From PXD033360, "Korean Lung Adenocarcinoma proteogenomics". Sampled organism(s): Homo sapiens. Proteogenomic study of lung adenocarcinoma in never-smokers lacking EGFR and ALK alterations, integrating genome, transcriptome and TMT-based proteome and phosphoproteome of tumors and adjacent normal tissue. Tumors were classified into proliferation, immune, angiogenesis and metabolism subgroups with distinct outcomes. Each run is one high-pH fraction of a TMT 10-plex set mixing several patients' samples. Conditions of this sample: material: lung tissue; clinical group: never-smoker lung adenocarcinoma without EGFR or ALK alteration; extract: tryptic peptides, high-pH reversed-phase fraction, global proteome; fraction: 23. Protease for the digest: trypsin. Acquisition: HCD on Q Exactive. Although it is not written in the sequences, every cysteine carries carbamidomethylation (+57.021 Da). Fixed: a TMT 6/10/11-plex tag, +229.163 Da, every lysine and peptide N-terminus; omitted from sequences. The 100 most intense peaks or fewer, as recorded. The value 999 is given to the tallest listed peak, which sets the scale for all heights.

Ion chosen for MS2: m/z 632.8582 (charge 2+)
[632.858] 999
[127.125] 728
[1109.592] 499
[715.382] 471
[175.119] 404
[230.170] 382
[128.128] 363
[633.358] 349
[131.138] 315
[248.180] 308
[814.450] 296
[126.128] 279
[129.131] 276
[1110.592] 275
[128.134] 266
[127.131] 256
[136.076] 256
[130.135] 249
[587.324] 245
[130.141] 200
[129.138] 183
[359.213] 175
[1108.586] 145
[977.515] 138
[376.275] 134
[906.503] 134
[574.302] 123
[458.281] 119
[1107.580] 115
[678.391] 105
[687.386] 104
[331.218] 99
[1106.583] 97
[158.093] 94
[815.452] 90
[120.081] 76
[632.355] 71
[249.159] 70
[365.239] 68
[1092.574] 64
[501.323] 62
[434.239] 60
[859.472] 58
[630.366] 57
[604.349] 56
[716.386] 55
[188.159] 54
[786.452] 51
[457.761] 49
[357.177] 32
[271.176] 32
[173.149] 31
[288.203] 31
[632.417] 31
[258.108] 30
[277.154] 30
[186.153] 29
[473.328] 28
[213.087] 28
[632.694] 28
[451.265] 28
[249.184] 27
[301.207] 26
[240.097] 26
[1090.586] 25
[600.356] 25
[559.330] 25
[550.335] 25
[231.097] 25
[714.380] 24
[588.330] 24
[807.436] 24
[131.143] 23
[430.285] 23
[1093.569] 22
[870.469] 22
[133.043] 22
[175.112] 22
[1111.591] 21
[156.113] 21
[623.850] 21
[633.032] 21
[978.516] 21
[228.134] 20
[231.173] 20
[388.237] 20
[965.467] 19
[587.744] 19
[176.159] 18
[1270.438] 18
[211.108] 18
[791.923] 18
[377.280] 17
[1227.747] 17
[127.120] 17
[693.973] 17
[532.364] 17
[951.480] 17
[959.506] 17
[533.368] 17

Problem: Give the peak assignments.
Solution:
175.119 y1+
288.203 y2+
451.265 y3+
550.335 y4+
678.391 y5+
807.436 y6+
906.503 y7+
359.213 b1+
458.281 b2+
587.324 b3+
715.382 b4+
814.450 b5+
977.515 b6+
158.093 y1-NH3+
271.176 y2-NH3+
434.239 y3-NH3+
959.506 b6-H2O+
331.218 a1+
430.285 a2+
559.330 a3+
687.386 a4+
786.452 a5+
623.850 prec-H2O++
632.858 prec++
228.134 QV internal
240.097 EQ-H2O internal
249.159 YL-CO internal
258.108 EQ internal
277.154 YL internal
357.177 VEQ internal
136.076 Imm-Y
230.170 tag ion
126.128 reporter ion
127.120 reporter ion
127.125 reporter ion
127.131 reporter ion
128.128 reporter ion
128.134 reporter ion
129.131 reporter ion
129.138 reporter ion
130.135 reporter ion
130.141 reporter ion
131.138 reporter ion
131.143 reporter ion
231.173 tag ion isotope
588.330 b3+ isotope
633.358 prec++ isotope
716.386 b4+ isotope
815.452 b5+ isotope
978.516 b6+ isotope

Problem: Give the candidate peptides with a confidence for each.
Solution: EVEQVYLR [high]

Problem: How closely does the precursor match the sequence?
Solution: Since the calculated m/z is 632.8586, the error works out to -0.6 ppm.

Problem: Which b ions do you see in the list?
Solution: b1, b2, b3, b4, b5 and b6.

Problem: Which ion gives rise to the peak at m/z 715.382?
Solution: Ion: b4+. m/z: 715.382. Corresponds to the first 4 residues (EVEQ), charge 1+.

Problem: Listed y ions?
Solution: y1, y2, y3, y4, y5, y6 and y7.